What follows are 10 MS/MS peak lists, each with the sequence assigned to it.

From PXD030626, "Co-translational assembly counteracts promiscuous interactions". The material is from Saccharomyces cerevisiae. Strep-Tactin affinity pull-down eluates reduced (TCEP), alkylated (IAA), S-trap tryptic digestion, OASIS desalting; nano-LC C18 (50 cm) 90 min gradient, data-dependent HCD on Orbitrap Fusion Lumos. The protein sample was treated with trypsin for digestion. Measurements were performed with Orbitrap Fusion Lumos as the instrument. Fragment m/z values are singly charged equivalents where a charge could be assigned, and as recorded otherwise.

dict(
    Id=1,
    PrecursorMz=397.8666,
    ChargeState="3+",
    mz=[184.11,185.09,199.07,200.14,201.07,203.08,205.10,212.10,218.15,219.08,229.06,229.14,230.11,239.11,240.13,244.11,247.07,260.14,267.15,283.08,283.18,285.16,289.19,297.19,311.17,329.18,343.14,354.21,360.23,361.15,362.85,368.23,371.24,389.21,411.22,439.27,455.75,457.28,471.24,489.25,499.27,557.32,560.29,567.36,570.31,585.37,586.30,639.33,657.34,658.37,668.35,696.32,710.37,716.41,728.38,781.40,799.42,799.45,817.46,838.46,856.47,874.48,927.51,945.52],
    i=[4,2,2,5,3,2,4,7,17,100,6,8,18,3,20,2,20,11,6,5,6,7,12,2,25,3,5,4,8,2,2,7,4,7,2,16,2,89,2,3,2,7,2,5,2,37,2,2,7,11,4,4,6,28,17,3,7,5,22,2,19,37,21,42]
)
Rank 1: DMAGTMKPAAAK - confident
Molecular formula: C49H86N14O16S2; Calculated mass: 1190.5788 Da; Matched intensity: 76%; Residues the ladder does not order: D1-M2, A11-K12
Annotated peaks: 200.14 [y2-H2O], 203.08 [internal MA], 212.10 [internal AGT-H2O], 218.15 [y2], 219.08 [a2], 229.06 [b2-H2O], 229.14 [y5²⁺], 230.11 [internal AGT], 240.13 [internal PAA], 247.07 [b2], 260.14 [internal MK], 289.19 [y3], 297.19 [internal KPA], 311.17 [internal PAAA], 360.23 [y4], 361.15 [internal MAGT], 368.23 [internal KPAA], 457.28 [y5], 585.37 [y6], 716.41 [y7], 799.45 [y8-H2O], 817.46 [y8], 856.47 [y9-H2O], 874.48 [y9], 927.51 [y10-H2O], 945.52 [y10]

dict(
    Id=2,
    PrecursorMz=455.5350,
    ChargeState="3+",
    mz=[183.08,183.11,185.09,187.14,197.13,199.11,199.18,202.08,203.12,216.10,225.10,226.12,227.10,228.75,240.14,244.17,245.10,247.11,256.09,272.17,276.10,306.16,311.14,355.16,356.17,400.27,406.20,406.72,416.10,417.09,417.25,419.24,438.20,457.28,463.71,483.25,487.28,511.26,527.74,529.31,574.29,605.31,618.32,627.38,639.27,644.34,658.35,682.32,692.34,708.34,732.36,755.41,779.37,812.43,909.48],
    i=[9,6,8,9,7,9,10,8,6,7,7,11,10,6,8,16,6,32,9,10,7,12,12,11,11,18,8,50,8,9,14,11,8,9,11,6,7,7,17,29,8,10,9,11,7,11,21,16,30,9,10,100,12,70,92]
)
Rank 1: EYENHSGELMR - probable
Molecular formula: C56H85N17O21S; Calculated mass: 1363.5827 Da; Matched intensity: 11%; Species: Saccharomyces cerevisiae; Residues the ladder does not order: E1-H5, G7-E8, M10-R11
Annotated peaks: 306.16 [y2], 406.20 [y7-H2O²⁺], 419.24 [y3], 463.71 [y8-NH3²⁺], 527.74 [y9-H2O²⁺], 605.31 [y5], 692.34 [y6]

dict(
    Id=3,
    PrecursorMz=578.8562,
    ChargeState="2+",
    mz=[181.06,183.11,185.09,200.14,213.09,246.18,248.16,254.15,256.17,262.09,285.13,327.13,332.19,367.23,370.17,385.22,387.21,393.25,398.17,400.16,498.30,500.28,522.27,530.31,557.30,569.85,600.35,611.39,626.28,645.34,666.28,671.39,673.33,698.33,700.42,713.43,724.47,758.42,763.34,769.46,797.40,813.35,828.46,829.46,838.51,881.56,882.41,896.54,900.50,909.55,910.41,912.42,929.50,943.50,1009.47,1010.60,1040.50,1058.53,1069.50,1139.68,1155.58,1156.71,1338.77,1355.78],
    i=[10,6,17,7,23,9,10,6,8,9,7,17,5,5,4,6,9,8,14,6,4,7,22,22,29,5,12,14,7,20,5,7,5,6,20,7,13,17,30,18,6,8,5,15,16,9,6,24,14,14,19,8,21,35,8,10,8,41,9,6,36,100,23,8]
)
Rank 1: RLDLILNATK - probable
Molecular formula: C51H93N15O15; Calculated mass: 1155.6976 Da; Matched intensity: 22%; Species: Saccharomyces cerevisiae; Residues the ladder does not order: R1-D3
Annotated peaks: 248.16 [y2], 385.22 [b3], 498.30 [b4], 569.85 [p-H2O²⁺], 611.39 [b5], 724.47 [b6], 838.51 [b7], 881.56 [a8], 909.55 [b8], 1010.60 [b9], 1156.71 [p]

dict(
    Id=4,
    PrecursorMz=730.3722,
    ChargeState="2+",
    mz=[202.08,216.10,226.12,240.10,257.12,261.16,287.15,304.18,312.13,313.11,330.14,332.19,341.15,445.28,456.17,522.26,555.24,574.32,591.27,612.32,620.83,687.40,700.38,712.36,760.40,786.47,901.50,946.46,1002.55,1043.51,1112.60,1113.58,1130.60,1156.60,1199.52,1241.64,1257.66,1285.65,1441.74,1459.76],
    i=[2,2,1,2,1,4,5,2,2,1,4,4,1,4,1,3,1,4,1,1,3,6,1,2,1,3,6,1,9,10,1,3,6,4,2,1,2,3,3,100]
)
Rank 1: NSQQTDVIELANK - confident
Molecular formula: C60H102N18O24; Calculated mass: 1458.7314 Da; Matched intensity: 30%; Species: Saccharomyces cerevisiae; Residues the ladder does not order: N1-S2, N12-K13
Annotated peaks: 202.08 [b2], 261.16 [y2], 312.13 [b3-H2O], 313.11 [b3-NH3], 330.14 [b3], 332.19 [y3], 445.28 [y4], 574.32 [y5], 620.83 [y11-H2O²⁺], 687.40 [y6], 786.47 [y7], 901.50 [y8], 1002.55 [y9], 1112.60 [y10-H2O], 1113.58 [y10-NH3], 1130.60 [y10], 1241.64 [y11-NH3]

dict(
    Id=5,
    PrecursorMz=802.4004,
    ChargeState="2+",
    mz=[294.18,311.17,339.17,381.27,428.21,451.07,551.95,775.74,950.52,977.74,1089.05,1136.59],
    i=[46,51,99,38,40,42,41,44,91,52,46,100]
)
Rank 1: [-17.0265]-QNLEWNMANLLFK - probable
Molecular formula: C74H110N18O20S; Calculated mass: 1602.7864 Da; Matched intensity: 56%; Species: Saccharomyces cerevisiae; Residues the ladder does not order: Q1-L3, N6-L11, F12-K13
Annotated peaks: 294.18 [y2], 311.17 [a3], 339.17 [b3], 950.52 [y8], 1136.59 [y9]

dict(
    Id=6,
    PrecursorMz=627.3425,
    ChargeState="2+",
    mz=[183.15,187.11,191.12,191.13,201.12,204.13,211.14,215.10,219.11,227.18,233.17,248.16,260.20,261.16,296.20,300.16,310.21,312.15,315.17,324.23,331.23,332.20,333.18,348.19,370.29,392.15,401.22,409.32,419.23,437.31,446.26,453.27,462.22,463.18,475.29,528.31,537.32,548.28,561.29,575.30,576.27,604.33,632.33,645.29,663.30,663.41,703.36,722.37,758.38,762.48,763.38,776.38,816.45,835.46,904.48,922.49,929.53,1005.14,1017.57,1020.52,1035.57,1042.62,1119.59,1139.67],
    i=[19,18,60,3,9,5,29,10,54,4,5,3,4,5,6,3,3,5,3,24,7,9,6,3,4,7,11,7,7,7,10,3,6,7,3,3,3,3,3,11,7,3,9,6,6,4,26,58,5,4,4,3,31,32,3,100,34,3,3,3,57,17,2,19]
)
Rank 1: AFLSIFEDAIK - confident
Molecular formula: C60H92N12O17; Calculated mass: 1252.6703 Da; Matched intensity: 56%; Species: Saccharomyces cerevisiae; Residues the ladder does not order: A1-F2, I10-K11
Annotated peaks: 191.12 [a2], 201.12 [internal LS], 219.11 [b2], 233.17 [internal FL-CO], 260.20 [y2], 261.16 [internal FL], 300.16 [internal DAI], 331.23 [y3], 332.20 [b3], 348.19 [internal FLS], 392.15 [internal FED], 401.22 [b4-H2O], 419.23 [b4], 446.26 [y4], 463.18 [internal FEDA], 575.30 [y5], 722.37 [y6], 835.46 [y7], 904.48 [y8-H2O], 922.49 [y8], 1017.57 [y9-H2O], 1035.57 [y9]

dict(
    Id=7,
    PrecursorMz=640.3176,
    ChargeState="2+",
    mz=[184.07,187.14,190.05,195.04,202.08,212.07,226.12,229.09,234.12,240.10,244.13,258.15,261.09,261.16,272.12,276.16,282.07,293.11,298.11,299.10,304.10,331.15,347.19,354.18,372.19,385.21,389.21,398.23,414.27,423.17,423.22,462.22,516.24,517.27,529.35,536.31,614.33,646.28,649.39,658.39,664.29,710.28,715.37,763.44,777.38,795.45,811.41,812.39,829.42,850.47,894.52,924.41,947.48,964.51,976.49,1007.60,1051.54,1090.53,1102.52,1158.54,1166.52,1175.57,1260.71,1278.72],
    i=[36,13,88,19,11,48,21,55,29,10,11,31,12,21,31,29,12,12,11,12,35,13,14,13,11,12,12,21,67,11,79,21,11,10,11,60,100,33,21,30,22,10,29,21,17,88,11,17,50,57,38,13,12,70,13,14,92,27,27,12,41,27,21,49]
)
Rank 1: NNSNSNLLFEK - confident
Molecular formula: C54H86N16O20; Calculated mass: 1278.6204 Da; Matched intensity: 32%; Species: Saccharomyces cerevisiae; Residues the ladder does not order: E10-K11
Annotated peaks: 212.07 [b2-NH3], 229.09 [b2], 258.15 [y2-H2O], 276.16 [y2], 298.11 [b3-H2O], 299.10 [b3-NH3], 423.22 [y3], 517.27 [y9-H2O²⁺], 536.31 [y4], 649.39 [y5], 763.44 [y6], 850.47 [y7], 947.48 [y8-NH3], 964.51 [y8], 1051.54 [y9]

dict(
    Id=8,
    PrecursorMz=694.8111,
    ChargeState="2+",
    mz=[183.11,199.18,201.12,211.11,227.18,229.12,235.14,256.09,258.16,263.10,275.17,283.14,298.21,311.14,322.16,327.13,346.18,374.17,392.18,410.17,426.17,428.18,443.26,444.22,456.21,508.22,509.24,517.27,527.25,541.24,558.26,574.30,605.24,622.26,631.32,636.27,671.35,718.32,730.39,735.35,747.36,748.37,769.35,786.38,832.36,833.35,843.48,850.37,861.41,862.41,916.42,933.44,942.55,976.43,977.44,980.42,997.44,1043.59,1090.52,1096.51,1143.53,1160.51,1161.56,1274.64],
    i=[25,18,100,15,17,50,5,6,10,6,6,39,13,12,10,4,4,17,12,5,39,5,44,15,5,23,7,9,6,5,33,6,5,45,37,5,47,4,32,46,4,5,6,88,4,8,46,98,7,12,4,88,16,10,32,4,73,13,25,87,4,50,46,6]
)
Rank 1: EVYFDLNGEM[+15.9949]R - confident
Molecular formula: C60H89N15O21S; Calculated mass: 1387.6078 Da; Matched intensity: 64%; Species: Saccharomyces cerevisiae; Residues the ladder does not order: E1-V2, G8-E9, M10-R11
Annotated peaks: 201.12 [a2], 211.11 [b2-H2O], 229.12 [b2], 258.16 [y2-CH4SO], 322.16 [y2], 374.17 [b3-H2O], 392.18 [b3], 426.17 [internal YFD], 444.22 [y4-CH4SO], 508.22 [y4], 558.26 [y5-CH4SO], 605.24 [y5-NH3], 622.26 [y5], 636.27 [b5-H2O], 671.35 [y6-CH4SO], 718.32 [y6-NH3], 735.35 [y6], 786.38 [y7-CH4SO], 832.36 [y7-H2O], 833.35 [y7-NH3], 850.37 [y7], 933.44 [y8-CH4SO], 980.42 [y8-NH3], 997.44 [y8], 1096.51 [y9-CH4SO], 1160.51 [y9]

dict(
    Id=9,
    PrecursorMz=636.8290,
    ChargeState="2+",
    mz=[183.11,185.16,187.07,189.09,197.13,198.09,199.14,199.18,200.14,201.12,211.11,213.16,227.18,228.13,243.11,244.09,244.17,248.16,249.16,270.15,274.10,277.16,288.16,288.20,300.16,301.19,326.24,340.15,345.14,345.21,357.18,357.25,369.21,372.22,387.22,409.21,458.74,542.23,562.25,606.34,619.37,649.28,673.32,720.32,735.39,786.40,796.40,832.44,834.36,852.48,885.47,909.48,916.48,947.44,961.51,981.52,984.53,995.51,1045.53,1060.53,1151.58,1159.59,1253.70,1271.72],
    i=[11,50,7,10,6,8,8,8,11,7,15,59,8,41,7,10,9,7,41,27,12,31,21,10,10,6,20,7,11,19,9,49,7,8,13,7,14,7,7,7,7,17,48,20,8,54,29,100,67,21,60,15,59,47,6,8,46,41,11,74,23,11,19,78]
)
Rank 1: LNEPDM[+15.9949]SIPLK - probable
Molecular formula: C55H93N13O19S; Calculated mass: 1271.6431 Da; Matched intensity: 16%; Species: Saccharomyces cerevisiae; Residues the ladder does not order: L1-N2, P4-I8, P9-K11
Annotated peaks: 200.14 [a2], 211.11 [b2-NH3], 228.13 [b2], 340.15 [b3-NH3], 357.18 [b3], 357.25 [y3], 458.74 [y8²⁺], 852.48 [y8-CH4SO], 916.48 [y8], 981.52 [y9-CH4SO], 1045.53 [y9]

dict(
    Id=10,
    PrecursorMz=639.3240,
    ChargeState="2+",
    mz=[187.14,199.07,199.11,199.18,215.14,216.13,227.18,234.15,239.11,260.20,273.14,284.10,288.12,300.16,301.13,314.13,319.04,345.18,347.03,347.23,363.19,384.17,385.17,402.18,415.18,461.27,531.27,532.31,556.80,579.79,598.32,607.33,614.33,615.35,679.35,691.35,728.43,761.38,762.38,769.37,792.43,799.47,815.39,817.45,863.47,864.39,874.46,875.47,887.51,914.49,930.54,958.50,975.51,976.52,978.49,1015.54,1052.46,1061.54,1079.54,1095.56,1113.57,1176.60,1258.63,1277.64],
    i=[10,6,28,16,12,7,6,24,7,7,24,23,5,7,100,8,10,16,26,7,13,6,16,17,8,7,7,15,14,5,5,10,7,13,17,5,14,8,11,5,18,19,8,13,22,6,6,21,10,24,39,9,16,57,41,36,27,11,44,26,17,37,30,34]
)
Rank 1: TPTDALM[+15.9949]ANSIK - confident
Molecular formula: C53H92N14O20S; Calculated mass: 1276.6333 Da; Matched intensity: 41%; Species: Saccharomyces cerevisiae; Residues the ladder does not order: I11-K12
Annotated peaks: 199.11 [b2], 260.20 [y2], 288.12 [internal TDA], 300.16 [b3], 314.13 [internal PTD], 347.23 [y3], 385.17 [internal PTDA], 415.18 [b4], 461.27 [y4], 531.27 [y10-H2O²⁺], 532.31 [y5], 579.79 [y11-H2O²⁺], 607.33 [p-CH4SO²⁺], 615.35 [y6-CH4SO], 679.35 [y6], 728.43 [y7-CH4SO], 792.43 [y7], 799.47 [y8-CH4SO], 863.47 [y8], 914.49 [y9-CH4SO], 978.49 [y9], 1015.54 [y10-CH4SO], 1061.54 [y10-H2O], 1079.54 [y10], 1176.60 [y11], 1277.64 [p]